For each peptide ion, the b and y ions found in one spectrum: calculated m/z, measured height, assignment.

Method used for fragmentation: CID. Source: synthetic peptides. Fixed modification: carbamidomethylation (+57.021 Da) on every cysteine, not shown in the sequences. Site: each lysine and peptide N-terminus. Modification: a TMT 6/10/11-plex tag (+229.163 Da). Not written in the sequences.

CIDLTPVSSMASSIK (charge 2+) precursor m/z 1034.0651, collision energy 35
376.276	18	y1
390.201	13	b1
476.770	1	y7(2+)
489.360	8	y2
503.285	9	b2
569.821	2	y9(2+)
576.392	8	y3
618.312	88	b3
663.424	11	y4
731.396	34	b4
734.461	12	y5
782.926	1	y13(2+)
832.444	69	b5
839.468	1	y14(2+)
865.501	7	y6
929.496	3	b6
952.534	11	y7
1039.566	8	y8
1115.597	5	b8
1138.634	3	y9
1202.629	2	b9
1235.687	100	y10
1333.669	3	b10
1336.734	26	y11
1404.706	7	b11
1449.818	41	y12
1491.739	4	b12
1564.845	12	y13
1578.771	3	b13
1677.929	5	y14
1691.855	5	b14

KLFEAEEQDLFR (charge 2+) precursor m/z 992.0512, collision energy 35
322.187	3	y2
404.203	4	y6(2+)
435.271	86	y3
468.725	1	y7(2+)
504.243	1	y8(2+)
550.298	9	y4
587.428	62	b1
588.855	19	b6(2+)
653.376	12	b7(2+)
678.357	27	y5
700.512	17	b2
717.406	10	b8(2+)
774.919	100	b9(2+)
807.400	48	y6
831.461	42	b10(2+)
847.581	26	b3
904.995	23	b11(2+)
936.442	19	y7
976.623	81	b4
1007.479	54	y8
1047.660	19	b5
1136.522	24	y9
1176.703	65	b6
1283.590	34	y10
1305.745	32	b7
1396.674	43	y11
1433.804	15	b8
1548.831	84	b9
1661.915	10	b10
1808.984	18	b11

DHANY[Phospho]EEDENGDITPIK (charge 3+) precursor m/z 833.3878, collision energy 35
293.710	2	y3(2+)
344.234	2	y4(2+)
345.197	1	b1
376.276	11	y1
482.256	1	b2
489.360	2	y2
520.208	1	b6(2+)
584.729	2	b7(2+)
586.413	100	y3
642.243	8	b8(2+)
667.336	2	b4
687.460	68	y4
706.764	10	b9(2+)
730.378	1	y11(2+)
763.785	18	b10(2+)
792.296	15	b11(2+)
794.899	7	y12(2+)
800.544	18	y5
849.810	82	b12(2+)
906.352	91	b13(2+)
910.366	3	b5
915.571	4	y6
916.414	3	y13(2+)
956.875	41	b14(2+)
972.593	6	y7
973.435	5	y14(2+)
1005.402	2	b15(2+)
1008.954	1	y15(2+)
1039.408	3	b6
1061.944	9	b16(2+)
1086.636	2	y8
1168.451	3	b7
1283.478	3	b8
1412.521	2	b9

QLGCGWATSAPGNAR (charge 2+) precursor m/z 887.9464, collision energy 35
358.229	61	b1
360.199	7	y3
387.199	1	y8(2+)
417.220	4	y4
471.313	43	b2
514.273	89	y5
515.757	16	y10(2+)
528.334	29	b3
544.268	7	y11(2+)
585.310	29	y6
624.283	1	y12(2+)
652.794	1	y13(2+)
672.342	42	y7
688.365	33	b4
709.336	17	y14(2+)
745.386	33	b5
773.390	50	y8
844.427	89	y9
931.466	49	b6
1002.503	46	b7
1030.506	26	y10
1087.528	45	y11
1103.551	37	b8
1190.583	47	b9
1247.559	29	y12
1261.620	83	b10
1304.580	96	y13
1358.672	4	b11
1415.694	4	b12
1417.664	100	y14
1529.737	11	b13
1600.774	30	b14

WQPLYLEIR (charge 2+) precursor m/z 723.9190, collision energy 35
288.203	67	y2
416.250	36	b1
417.246	10	y3
516.298	12	y8(2+)
530.330	5	y4
544.308	66	b2
641.361	2	b3
693.393	7	y5
754.445	19	b4
806.477	3	y6
903.530	74	y7
917.508	25	b5
1030.592	15	b6
1031.588	45	y8
1159.635	100	b7
1272.719	15	b8

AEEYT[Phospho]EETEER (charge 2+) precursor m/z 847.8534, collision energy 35
301.207	14	b1
304.162	38	y2
430.250	22	b2
433.204	6	y3
487.179	2	y7(2+)
534.252	44	y4
559.292	34	b3
568.711	3	y8(2+)
633.232	2	y9(2+)
663.294	39	y5
697.753	6	y10(2+)
722.356	25	b4
792.337	100	y6
903.370	2	b5
973.351	3	y7
1032.412	9	b6
1136.414	8	y8
1161.455	25	b7
1262.503	1	b8
1265.457	2	y9
1391.545	12	b9
1394.500	3	y10
1520.588	10	b10

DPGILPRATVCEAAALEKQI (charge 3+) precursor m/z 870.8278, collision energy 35
345.197	20	b1
489.800	1	b7(2+)
499.271	1	b3
612.355	4	b4
617.418	8	y3
705.392	2	b11(2+)
725.440	8	b5
730.903	1	y11(2+)
746.461	7	y4
769.914	10	b12(2+)
805.432	14	b13(2+)
816.945	40	y13(2+)
822.492	5	b6
840.951	15	b14(2+)
859.545	7	y5
876.469	6	b15(2+)
930.582	6	y6
933.011	4	b16(2+)
943.522	6	y15(2+)
997.533	11	b17(2+)
1000.064	3	y16(2+)
1001.619	5	y7
1049.630	1	b8
1056.606	3	y17(2+)
1072.656	7	y8
1085.117	2	y18(2+)
1133.643	100	y19(2+)
1201.699	1	y9
1361.730	2	y10

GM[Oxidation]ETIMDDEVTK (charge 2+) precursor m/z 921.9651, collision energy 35
376.276	25	y1
477.323	25	y2
576.392	25	y3
640.834	25	y9(2+)
705.434	100	y4
820.461	100	y5
1023.469	75	b7
1066.529	25	y7
1138.496	50	b8

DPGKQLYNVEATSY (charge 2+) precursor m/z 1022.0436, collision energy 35
345.197	37	b1
370.161	1	y3
442.250	1	b2
499.271	1	b3
570.241	1	y5
630.871	11	b7(2+)
687.893	50	b8(2+)
737.427	54	b9(2+)
772.912	4	y11(2+)
783.352	2	y7
801.948	100	b10(2+)
837.467	98	b11(2+)
849.949	8	y13(2+)
856.529	8	b4
887.991	62	b12(2+)
931.507	28	b13(2+)
946.415	9	y8
984.588	10	b5
1097.672	12	b6
1260.735	11	b7
1374.778	6	b8
1473.847	5	b9
1602.889	2	b10
1698.890	49	y13

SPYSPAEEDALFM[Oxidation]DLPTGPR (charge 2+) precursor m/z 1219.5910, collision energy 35
527.294	12	y5
577.318	12	b3
640.378	100	y6
664.350	25	b4
961.483	19	b7
1049.508	12	y9
1061.494	12	y19(2+)
1090.525	12	b8
1162.593	6	y10
1205.552	25	b9
1233.630	19	y11
1276.589	6	b10
1348.657	12	y12
1389.674	12	b11
1477.699	6	y13
1536.742	6	b12
1774.832	25	y16
1798.804	50	b14
1861.864	6	y17
1911.888	12	b15

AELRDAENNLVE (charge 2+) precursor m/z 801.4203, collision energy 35
301.207	5	b1
430.250	8	b2
443.253	3	b6(2+)
507.775	7	b7(2+)
543.334	3	b3
564.796	8	b8(2+)
586.799	4	y10(2+)
588.299	2	y5
621.817	43	b9(2+)
678.359	100	b10(2+)
699.435	2	b4
717.341	2	y6
727.894	85	b11(2+)
788.378	3	y7
814.462	11	b5
885.499	1	b6
1014.542	3	b7
1059.506	2	y9
1128.585	3	b8
1172.591	7	y10
1242.628	3	b9
1355.712	4	b10